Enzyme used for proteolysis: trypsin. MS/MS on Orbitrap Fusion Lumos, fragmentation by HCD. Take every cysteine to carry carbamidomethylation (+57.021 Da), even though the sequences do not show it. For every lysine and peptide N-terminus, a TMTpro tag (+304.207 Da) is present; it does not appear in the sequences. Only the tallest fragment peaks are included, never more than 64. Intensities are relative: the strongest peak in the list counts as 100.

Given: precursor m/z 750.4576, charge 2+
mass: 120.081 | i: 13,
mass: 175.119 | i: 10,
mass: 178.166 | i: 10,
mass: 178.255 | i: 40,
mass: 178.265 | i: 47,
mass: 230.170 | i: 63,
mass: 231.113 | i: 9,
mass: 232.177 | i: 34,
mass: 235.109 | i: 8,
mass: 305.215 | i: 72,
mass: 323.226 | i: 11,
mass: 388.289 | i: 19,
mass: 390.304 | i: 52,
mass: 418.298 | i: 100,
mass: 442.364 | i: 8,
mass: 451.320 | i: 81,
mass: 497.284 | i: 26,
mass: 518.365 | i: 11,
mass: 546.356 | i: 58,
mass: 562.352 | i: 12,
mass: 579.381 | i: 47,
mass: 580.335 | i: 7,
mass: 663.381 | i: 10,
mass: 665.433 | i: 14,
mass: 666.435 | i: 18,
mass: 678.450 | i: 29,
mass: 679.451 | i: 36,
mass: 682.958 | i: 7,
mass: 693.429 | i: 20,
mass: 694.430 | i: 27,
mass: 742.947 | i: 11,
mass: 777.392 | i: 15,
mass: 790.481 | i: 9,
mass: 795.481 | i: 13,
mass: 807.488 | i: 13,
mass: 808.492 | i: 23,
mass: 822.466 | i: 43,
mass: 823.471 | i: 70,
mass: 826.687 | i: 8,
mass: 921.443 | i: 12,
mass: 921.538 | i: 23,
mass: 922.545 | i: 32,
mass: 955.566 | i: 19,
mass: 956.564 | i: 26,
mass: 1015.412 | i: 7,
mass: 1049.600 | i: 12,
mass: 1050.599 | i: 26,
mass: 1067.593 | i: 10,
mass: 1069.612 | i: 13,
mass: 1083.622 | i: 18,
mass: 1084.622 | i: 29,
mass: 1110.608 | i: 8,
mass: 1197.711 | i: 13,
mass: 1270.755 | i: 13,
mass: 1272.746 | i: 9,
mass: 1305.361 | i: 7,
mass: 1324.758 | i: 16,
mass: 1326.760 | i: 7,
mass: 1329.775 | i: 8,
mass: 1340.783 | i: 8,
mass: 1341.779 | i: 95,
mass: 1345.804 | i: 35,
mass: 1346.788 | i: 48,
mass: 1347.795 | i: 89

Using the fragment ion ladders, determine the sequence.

The neutral mass calculated from the precursor m/z 750.4576 and charge 2+ is 1498.901 Da.

y series, read from the C-terminus, starting from water plus a proton (19.018):
y1 451.320: +432.302 = K(+304.21)
y2 579.381: +128.061 = Q
y3 678.450: +99.069 = V
y4 807.488: +129.038 = E
Remainder from the last y ion to MH+: 692.42 = residues not identified by this step

Series: b; read from: N-terminus; start: a proton (1.007):
b1 418.298: +417.291 = L/I with the terminal +304.21
b2 546.356: +128.058 = Q
b3 693.429: +147.073 = F
b4 822.466: +129.037 = E
b5 921.538: +99.072 = V
b6 1049.600: +128.062 = Q
Subtracting water and the last b ion from MH+: 432.30 = K(+304.21)

The matching peptide is LQFEVQK; 1498.900 Da is its calculated mass. The mass differences alone cannot distinguish L from I.

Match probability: 99%
Annotated peaks: 451.32 -> y1, 579.38 -> y2, 678.45 -> y3, 807.49 -> y4, 418.30 -> b1, 546.36 -> b2, 693.43 -> b3, 822.47 -> b4, 921.54 -> b5, 1049.60 -> b6, 562.35 -> y2-NH3, 390.30 -> a1, 518.37 -> a2, 665.43 -> a3, 120.08 -> Imm-F, 305.22 -> cleaved tag